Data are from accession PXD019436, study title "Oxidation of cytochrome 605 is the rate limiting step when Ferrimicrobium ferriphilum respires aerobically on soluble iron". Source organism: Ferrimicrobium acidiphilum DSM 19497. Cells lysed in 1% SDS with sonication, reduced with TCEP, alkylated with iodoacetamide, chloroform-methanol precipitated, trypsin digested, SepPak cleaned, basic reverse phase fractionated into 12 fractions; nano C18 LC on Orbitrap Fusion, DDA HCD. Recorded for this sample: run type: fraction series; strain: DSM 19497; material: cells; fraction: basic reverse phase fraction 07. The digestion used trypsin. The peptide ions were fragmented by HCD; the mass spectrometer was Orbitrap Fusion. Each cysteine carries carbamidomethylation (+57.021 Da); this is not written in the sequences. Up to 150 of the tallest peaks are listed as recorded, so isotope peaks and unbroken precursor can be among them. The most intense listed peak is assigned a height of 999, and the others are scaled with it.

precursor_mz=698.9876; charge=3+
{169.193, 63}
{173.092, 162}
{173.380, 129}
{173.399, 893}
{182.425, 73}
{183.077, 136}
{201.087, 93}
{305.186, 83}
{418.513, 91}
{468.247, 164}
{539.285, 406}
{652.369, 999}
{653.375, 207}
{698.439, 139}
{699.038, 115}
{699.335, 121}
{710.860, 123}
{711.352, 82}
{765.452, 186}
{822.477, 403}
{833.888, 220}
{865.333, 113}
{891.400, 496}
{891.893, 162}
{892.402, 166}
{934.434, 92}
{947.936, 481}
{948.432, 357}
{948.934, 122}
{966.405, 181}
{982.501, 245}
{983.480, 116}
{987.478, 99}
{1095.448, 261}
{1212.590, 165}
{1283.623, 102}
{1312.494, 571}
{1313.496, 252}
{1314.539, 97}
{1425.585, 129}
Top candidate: EALDDMHATECGILAYSAK
Assignment confidence: 99%
Elemental formula: C88H139N23O32S2
Error: +0.6 ppm
Cleavages seen: 13 of 18
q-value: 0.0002
Protein match: Delta-aminolevulinic acid dehydratase (hemB, A0A0D8FWJ4)
Residues: 178-196
Species: Ferrimicrobium acidiphilum
Precursor neutral mass: 2093.941 Da
Stretches of unproven order: E1-A2, D5-M6, T9-E10, S17-K19
Assigned peaks:
173.092 → a2
183.077 → b2-H2O
201.087 → b2
305.186 → y3
468.247 → y4
539.285 → y5
652.369 → y6
653.375 → y6 iso1
710.860 → y13^2+
765.452 → y7
822.477 → y8
833.888 → y15^2+
891.400 → y16^2+
947.936 → y17^2+
948.432 → y17^2+ iso1
948.934 → y17^2+ iso2
966.405 → b9-H2O
982.501 → y9
1095.448 → b10-H2O
1212.590 → y11
1283.623 → y12
1312.494 → b12-H2O
1313.496 → b12-H2O iso1
1425.585 → b13-H2O